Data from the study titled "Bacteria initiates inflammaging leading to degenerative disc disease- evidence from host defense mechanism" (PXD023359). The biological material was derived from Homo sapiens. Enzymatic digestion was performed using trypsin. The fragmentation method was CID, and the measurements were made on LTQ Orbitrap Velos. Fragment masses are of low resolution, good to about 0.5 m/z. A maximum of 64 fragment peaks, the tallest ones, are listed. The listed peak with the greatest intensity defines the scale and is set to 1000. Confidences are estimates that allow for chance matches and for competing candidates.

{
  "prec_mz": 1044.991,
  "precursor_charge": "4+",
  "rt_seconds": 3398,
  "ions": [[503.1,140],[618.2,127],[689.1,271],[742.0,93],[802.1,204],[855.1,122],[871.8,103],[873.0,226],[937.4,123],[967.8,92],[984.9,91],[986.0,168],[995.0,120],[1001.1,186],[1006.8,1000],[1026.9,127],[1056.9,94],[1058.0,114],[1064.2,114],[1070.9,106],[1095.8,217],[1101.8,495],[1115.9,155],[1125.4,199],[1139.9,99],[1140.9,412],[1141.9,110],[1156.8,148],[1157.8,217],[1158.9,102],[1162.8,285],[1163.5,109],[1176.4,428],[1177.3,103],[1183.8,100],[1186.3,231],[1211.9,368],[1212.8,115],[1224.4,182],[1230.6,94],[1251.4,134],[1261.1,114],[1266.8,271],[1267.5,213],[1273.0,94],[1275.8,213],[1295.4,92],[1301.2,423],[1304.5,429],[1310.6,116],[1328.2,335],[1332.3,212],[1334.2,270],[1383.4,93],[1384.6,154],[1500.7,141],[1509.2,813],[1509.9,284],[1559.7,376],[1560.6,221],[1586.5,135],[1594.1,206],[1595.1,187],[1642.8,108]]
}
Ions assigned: 503.1 = y(4); 618.2 = y(5) +D; 689.1 = y(6) +A; 802.1 = y(7) +L; 1139.9 = y(30)+++; 1230.6 = y(33)+++ +NSA; 1383.4 = b(13)
Best candidate: AC(+71.04)LQNSAIIATPEQLQAAYEDGFHQC(+71.04)DAGWLADQTVR via the M+1 peak
Confidence in the match: 50%
Also possible: AC(+71.04)LQN(+0.98)SAIIATPEQLQAAYEDGFHQC(+71.04)DAGWLADQTVR, 20%; AC(+71.04)LQ(+0.98)NSAIIATPEQLQAAYEDGFHQC(+71.04)DAGWLADQTVR, 10%; another sequence or form, 20%